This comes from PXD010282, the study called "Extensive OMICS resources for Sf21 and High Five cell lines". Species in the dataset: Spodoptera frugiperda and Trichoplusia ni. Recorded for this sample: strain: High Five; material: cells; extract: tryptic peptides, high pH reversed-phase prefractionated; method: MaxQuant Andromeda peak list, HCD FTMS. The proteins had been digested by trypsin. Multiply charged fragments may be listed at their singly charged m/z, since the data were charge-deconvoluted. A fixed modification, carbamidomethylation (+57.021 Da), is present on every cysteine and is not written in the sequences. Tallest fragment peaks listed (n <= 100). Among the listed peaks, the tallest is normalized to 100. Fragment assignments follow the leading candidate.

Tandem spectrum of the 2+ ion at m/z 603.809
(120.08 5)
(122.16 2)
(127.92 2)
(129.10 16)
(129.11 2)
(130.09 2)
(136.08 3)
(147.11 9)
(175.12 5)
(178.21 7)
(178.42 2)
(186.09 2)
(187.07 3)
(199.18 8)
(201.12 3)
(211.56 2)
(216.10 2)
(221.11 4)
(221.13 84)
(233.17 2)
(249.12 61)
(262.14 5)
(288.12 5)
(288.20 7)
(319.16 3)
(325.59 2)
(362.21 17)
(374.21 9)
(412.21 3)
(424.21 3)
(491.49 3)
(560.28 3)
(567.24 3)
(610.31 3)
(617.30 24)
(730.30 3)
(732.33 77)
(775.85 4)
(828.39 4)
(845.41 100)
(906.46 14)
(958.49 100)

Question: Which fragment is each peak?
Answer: immonium F = 120.08 | y1 = 175.12 | a2 = 221.13 | b2 = 249.12 | b3 = 362.21 | y3 = 374.21 | y5 = 617.30 | y6 = 732.33 | y7 = 845.41 | y8 = 958.49

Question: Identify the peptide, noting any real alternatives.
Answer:
- TFLLDNEAQR	secure, 99%

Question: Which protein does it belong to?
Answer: Myotubularin-related protein 5 isoform X1 (LOC113500310, A0A7E5W9H4, Trichoplusia ni), residues 1524 to 1533.